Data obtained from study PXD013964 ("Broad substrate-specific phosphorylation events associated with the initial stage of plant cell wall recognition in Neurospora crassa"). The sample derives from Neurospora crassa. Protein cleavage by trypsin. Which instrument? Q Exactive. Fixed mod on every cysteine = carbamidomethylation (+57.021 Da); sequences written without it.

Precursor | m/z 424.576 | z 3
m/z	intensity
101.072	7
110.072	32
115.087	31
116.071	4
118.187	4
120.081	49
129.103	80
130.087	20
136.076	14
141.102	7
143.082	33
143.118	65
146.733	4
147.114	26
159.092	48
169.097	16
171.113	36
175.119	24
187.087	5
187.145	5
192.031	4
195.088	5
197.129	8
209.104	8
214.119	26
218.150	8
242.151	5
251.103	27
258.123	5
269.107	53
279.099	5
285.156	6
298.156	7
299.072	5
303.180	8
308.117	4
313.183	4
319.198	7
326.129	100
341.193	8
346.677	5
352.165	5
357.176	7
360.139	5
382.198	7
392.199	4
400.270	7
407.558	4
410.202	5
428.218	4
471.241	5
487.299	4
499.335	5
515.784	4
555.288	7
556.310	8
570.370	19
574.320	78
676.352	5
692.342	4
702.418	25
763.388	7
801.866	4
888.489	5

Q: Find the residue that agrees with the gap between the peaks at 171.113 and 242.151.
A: The gap amounts to 71.038; the matching residue is alanine (A) at residue mass 71.037.

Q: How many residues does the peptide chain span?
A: 13 residues.

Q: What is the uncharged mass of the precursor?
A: 1270.706 Da, i.e. (m/z − 1.00728) × 3.

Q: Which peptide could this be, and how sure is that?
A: VAAAAWKPSATAK (0.99)

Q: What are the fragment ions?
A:
* 147.114 = y1 +K
* 218.150 = y2 +A
* 319.198 = y3 +T
* 574.320 = y6 +PSA
* 702.418 = y7 +K
* 888.489 = y8 +W
* 515.784 = y10 2+ +AA
* 171.113 = b2 +VA
* 242.151 = b3 +A
* 313.183 = b4 +A
* 129.103 = y1-H2O
* 130.087 = y1-NH3
* 556.310 = y6-H2O
* 341.193 = b7-NH3 2+
* 143.118 = a2
* 214.119 = int. AAA
* 285.156 = int. AAAA
* 357.176 = int. PSAT
* 159.092 = W immonium

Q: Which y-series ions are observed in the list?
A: y1, y2, y3, y6, y7, y8 and y10.